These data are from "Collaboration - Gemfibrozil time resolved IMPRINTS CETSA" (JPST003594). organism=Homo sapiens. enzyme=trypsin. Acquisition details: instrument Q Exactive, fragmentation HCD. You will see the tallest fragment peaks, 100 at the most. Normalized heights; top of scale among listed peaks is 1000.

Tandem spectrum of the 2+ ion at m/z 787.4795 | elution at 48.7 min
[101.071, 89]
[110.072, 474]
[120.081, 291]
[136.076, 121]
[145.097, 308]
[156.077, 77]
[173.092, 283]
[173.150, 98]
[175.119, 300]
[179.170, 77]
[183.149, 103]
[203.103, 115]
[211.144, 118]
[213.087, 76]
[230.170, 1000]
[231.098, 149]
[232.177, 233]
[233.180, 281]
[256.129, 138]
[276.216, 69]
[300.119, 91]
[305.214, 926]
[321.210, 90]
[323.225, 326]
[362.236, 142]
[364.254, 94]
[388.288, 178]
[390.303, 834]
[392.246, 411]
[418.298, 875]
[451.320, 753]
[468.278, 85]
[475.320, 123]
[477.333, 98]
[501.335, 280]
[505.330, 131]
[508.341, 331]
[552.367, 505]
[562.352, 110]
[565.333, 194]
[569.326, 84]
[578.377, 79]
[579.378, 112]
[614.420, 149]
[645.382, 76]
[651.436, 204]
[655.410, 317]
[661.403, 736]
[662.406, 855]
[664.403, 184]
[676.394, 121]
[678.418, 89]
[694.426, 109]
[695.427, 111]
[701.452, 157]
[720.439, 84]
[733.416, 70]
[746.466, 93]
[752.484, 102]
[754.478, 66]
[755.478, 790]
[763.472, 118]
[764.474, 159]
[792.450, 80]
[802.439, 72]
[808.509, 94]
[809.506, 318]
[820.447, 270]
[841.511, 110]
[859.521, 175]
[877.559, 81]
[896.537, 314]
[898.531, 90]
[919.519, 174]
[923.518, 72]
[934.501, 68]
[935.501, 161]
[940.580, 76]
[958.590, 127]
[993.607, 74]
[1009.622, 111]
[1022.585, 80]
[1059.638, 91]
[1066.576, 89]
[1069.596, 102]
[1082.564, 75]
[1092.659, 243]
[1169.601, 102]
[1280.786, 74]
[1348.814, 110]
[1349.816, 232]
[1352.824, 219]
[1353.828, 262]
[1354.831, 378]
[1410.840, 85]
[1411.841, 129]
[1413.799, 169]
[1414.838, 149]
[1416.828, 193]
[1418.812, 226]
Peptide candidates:
#1 (+304.21)-IM(+15.99)LSGTVTK(+304.21) 99%
Mods: a TMTpro tag on the N-terminus, oxidation on M2 and a TMTpro tag on K9
Molecular formula: C57[13C]14H126N12[15N]4O20S
Theoretical neutral mass: 1572.9406 Da
Precursor mass error: +2.4 ppm
Backbone bonds with an ion: 8 of 8
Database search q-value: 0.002
Protein's organism: Homo sapiens
Order not fixed by the main ion series: none
Marked peaks: whole tag 305.21 | a1 390.30 | b1 418.30 | y1 451.32 | b2-CH4SO 501.34 | y2 552.37 | b2 565.33 | b3-CH4SO 614.42 | y3 651.44 | b3 678.42 | b4-CH4SO 701.45 | y4 752.48 | prec-CH4SO++ 755.48 | y5 809.51 | b6-CH4SO 859.52 | y6 896.54 | b6 923.52 | b7-CH4SO 958.59 | y7 1009.62 | b7 1022.59 | b8-CH4SO 1059.64 | y8-CH4SO 1092.66